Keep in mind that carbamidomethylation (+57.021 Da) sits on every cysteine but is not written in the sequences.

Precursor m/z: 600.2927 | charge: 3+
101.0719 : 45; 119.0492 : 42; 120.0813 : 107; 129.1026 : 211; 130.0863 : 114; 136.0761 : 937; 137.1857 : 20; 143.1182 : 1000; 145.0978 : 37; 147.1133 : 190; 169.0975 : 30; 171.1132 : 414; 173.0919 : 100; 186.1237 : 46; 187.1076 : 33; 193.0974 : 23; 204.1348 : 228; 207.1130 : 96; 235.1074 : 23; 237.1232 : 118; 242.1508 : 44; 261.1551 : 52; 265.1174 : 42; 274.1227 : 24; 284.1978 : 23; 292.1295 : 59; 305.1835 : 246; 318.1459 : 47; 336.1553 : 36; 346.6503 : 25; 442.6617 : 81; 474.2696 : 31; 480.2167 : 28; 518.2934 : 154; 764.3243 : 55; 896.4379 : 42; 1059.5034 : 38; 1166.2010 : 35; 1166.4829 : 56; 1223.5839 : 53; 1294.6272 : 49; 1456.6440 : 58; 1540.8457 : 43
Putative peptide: AVATYAYYDQIGGVTGK + a sodium ion in place of a proton (+21.982 Da) (site open) (90%)
From protein: Extracellular solute-binding protein (HMPREF9195_01649, A0AA87TEN7)
Measured neutral mass: 1797.856 Da
Fragment ions: 101.0719 -> immonium Q, 129.1026 -> y1-H2O, 130.0863 -> y1-NH3, 136.0761 -> immonium Y, 143.1182 -> a2, 145.0978 -> internal AT-CO, 147.1133 -> y1, 171.1132 -> b2, 173.0919 -> internal AT, 186.1237 -> y2-H2O, 187.1076 -> y2-NH3, 204.1348 -> y2, 207.1130 -> internal YA-CO, 235.1074 -> internal YA, 237.1232 -> internal TY-CO, 242.1508 -> b3, 265.1174 -> internal TY, 305.1835 -> y3, 318.1459 -> internal ATY-H2O, 336.1553 -> internal ATY, 518.2934 -> y6, 896.4379 -> y9, 1059.5034 -> y10

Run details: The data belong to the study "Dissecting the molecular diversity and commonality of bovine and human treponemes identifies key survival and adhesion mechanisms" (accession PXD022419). Experimental condition: material: cell pellet. Digested with trypsin. Mass spectrometer: Q Exactive.